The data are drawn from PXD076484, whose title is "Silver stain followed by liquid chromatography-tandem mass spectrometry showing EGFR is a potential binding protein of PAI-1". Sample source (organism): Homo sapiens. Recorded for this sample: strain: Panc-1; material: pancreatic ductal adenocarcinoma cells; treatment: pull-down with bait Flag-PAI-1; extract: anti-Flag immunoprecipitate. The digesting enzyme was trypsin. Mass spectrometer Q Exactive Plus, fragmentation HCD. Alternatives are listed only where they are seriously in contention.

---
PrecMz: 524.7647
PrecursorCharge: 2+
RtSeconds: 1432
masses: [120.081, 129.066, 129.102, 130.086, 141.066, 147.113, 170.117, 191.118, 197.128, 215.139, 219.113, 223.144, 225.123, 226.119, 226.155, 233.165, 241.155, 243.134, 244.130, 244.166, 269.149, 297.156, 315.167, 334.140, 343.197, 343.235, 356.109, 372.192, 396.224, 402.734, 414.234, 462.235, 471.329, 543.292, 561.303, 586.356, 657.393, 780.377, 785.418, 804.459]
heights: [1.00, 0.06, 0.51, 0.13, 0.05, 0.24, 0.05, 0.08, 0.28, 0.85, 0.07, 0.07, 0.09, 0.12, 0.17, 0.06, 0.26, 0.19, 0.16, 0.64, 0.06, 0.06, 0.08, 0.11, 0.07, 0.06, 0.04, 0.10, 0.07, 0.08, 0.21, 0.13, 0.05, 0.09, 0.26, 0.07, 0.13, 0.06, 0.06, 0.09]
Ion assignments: -
Best candidate: no reliable match